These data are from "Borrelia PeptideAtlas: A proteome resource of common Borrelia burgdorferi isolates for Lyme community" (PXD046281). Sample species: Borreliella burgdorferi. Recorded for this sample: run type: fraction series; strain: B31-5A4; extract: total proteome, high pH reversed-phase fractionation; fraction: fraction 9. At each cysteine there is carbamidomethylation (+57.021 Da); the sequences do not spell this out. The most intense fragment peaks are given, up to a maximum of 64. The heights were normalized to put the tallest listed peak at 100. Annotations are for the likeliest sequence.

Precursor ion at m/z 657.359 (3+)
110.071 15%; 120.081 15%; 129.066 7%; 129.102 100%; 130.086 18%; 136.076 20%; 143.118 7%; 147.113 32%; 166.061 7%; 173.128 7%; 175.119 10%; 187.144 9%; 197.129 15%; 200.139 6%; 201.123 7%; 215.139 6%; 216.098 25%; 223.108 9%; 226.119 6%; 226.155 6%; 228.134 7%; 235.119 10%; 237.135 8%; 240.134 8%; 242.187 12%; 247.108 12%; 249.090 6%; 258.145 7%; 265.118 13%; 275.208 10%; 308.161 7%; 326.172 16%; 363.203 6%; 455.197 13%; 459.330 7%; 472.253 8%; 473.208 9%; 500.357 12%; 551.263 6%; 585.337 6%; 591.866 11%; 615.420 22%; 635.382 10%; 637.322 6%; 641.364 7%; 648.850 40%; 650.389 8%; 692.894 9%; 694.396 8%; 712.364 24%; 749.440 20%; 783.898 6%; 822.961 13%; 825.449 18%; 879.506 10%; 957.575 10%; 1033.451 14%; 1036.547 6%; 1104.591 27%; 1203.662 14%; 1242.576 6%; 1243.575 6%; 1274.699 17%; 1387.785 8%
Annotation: 147.11 -> y1, 275.21 -> y2, 459.33 -> y4, 615.42 -> y6, 957.58 -> y9, 591.87 -> y11++, 635.38 -> y12++, 692.89 -> y13++, 749.44 -> y14++, 822.96 -> y15++, 326.17 -> b3, 473.21 -> b4, 1242.58 -> b11, 129.10 -> y1-H2O, 130.09 -> y1-NH3, 308.16 -> b3-H2O, 455.20 -> b4-H2O, 637.32 -> b6-CH4SO, 197.13 -> a2, 228.13 -> int(GVA), 1243.58 -> b11 isotope
Matches: {"[Glu->pyro-Glu]-EITM[Oxidation]LDSPKDNIGVALKK": "99%"}
Chemical formula: C86H148N22O28S
Theoretical neutral mass: 1969.0554 Da
Matched intensity: 42%
Measured neutral mass: 1969.055 Da